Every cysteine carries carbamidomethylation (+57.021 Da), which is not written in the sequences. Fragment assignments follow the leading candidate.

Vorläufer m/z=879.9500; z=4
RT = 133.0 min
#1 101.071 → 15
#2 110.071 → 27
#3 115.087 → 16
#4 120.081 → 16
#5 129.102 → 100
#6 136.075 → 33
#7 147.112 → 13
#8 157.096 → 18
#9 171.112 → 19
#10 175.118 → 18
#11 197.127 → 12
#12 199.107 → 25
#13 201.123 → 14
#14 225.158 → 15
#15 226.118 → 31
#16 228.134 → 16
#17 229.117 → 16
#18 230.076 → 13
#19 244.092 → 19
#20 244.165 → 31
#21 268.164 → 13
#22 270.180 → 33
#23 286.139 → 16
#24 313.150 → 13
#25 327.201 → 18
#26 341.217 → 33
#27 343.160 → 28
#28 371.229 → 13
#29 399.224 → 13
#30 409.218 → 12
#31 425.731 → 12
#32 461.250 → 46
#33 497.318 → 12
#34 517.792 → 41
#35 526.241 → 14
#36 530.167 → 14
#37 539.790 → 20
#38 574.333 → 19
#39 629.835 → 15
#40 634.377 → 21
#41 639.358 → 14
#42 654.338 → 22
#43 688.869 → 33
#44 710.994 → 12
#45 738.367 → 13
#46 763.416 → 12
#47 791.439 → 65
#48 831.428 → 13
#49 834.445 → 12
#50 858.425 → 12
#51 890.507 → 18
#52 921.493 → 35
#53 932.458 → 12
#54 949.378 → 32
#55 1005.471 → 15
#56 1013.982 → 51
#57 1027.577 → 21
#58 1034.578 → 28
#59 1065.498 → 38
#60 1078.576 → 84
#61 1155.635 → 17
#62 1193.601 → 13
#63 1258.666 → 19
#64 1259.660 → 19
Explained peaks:
129.10,y1-H2O
1078.58,y9
1013.98,y17++
461.25,b9++
517.79,b10++
921.49,b9
341.22,y3
688.87,b13++
136.08,imm(Y)
226.12,internal-PQ
244.17,y2
1034.58,b10
343.16,internal-LND
110.07,imm(H)
654.34,b6
634.38,y5
539.79,y9++
171.11,y3++
574.33,b11++
228.13,internal-LN
229.12,internal-DI
120.08,imm(F)
101.07,imm(Q)
1005.47,y17-NH3++
201.12,internal-DI-CO
526.24,internal-PGYHA
313.15,internal-PQS
1193.60,y10
230.08,internal-ND
738.37,internal-PFAEHR
147.11,y1
268.16,internal-APV
497.32,y4
409.22,y7-NH3++
763.42,y6
197.13,internal-PV
425.73,b8++
Candidate: KPGYHAPVALLNDIPQSTEQYDPFAEHRPPK with an M+1 precursor
ID confidence: high, 90%
Molecular formula: C160H239N43O47 | Source protein: Splicing factor 3B subunit 1 (SF3B1, O75533) | Residues: 81-111 | Stretches of unproven order: K1-A6, P7-V8, N12-D13, P15-Y21, P23-A25

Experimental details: Sample: Homo sapiens. Conditions of this sample: material: peripheral blood mononuclear cells; treatment: inflammatory stimulation; extract: nuclear proteins; method: Q Exactive LC-MS/MS. Digestion was done with trypsin. Spectra were acquired by HCD fragmentation.